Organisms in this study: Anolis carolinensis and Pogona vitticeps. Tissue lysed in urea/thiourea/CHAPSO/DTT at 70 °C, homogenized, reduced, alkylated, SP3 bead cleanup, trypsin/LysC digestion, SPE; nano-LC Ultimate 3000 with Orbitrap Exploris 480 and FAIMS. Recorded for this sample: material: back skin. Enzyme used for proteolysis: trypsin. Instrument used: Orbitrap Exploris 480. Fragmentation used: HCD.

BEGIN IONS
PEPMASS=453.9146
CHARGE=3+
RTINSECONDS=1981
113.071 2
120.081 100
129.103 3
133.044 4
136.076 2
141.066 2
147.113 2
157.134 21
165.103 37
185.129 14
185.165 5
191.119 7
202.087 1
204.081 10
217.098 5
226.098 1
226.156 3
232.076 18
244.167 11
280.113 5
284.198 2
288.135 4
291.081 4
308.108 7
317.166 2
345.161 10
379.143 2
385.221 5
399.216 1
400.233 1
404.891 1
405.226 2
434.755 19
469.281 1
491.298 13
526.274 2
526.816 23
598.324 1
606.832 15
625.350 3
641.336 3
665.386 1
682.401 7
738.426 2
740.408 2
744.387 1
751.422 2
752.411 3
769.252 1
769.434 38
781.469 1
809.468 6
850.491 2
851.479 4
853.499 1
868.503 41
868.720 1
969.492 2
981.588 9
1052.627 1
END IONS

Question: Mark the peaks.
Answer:
120.081: immonium F
129.103: y1-H2O+
133.044: immonium C(cam)
147.113: y1+
157.134: int(AI-CO)
185.129: int(AI)
204.081: int(C[+57.0215]A-CO)
226.156: y2-H2O+
232.076: int(C[+57.0215]A)
244.167: y2+
280.113: a2+
284.198: int(AIV)
308.108: b2+
345.161: int(C[+57.0215]AI)
379.143: b3+
385.221: y7++
400.233: int(VSGR)
404.891: y11+++
405.226: y11+++ isotope
434.755: y8++
469.281: y4+
491.298: y9++
526.816: y10++
598.324: y11-NH3++
606.832: y11++
682.401: y6+
751.422: y7-H2O+
752.411: y7-NH3+
769.434: y7+
850.491: y8-H2O+
851.479: y8-NH3+
868.503: y8+
981.588: y9+
1052.627: y10+

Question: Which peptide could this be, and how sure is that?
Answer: {"FC[+57.0215]AIVSGRPQPK": "confident"}